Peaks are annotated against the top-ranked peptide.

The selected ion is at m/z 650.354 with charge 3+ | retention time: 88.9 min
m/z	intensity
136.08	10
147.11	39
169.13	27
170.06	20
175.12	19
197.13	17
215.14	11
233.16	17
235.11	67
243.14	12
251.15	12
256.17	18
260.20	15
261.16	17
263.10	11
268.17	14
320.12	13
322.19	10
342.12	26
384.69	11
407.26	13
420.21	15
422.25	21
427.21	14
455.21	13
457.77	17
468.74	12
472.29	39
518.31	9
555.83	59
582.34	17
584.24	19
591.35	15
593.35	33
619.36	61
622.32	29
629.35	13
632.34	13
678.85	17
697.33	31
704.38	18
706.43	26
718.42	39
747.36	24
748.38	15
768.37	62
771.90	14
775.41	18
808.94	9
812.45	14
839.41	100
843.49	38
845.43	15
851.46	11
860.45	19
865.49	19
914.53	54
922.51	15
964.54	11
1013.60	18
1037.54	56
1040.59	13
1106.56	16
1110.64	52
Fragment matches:
147.11 y(1)
169.13 internal PV-CO
197.13 internal PV
215.14 internal IE-CO
233.16 internal FL-CO
243.14 internal IE
251.15 internal HI
256.17 internal LAA
260.20 y(2)
261.16 internal FL
268.17 internal APV
322.19 internal AHI
342.12 b(3)
384.69 b(7)^2+
407.26 y(3)
420.21 b(8)^2+
422.25 y(6)^2+
427.21 a(4)
455.21 b(4)
457.77 y(7)^2+
468.74 b(9)^2+
518.31 internal PVAHI
555.83 y(9)^2+
582.34 y(15)^3+
584.24 b(5)
591.35 y(10)^2+
593.35 y(4)
622.32 b(12)^2+
678.85 b(13)^2+
697.33 b(6)
706.43 y(5)
768.37 b(7)
771.90 b(14)^2+
775.41 b(8)-CH4SO
839.41 b(8)
843.49 y(6)
845.43 b(15)^2+
914.53 y(7)
1013.60 y(8)
1106.56 b(11)
1110.64 y(9)
Best candidate: M(ox)GHIELAAPVAHIWFLK
Conf.: secure
Modifications: oxidation on M1
Formula: C93H141N23O21S
Calculated mass: 1948.0393 Da
Intensity explained: 65%
Backbone bonds with an ion: 15 of 16
Protein's organism: Paracoccus denitrificans
Observed mass: 1948.040 Da
Residues the ladder does not order: M1-G2

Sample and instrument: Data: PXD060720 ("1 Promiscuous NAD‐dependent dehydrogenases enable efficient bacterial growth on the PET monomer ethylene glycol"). Biological source: Paracoccus denitrificans SD1. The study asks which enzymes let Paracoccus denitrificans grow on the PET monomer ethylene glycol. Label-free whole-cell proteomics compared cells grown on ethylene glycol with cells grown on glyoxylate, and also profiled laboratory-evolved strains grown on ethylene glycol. Conditions of this sample: material: cells. Protease for the digest: trypsin. MS instrument: Orbitrap Exploris 480 | fragmentation: HCD.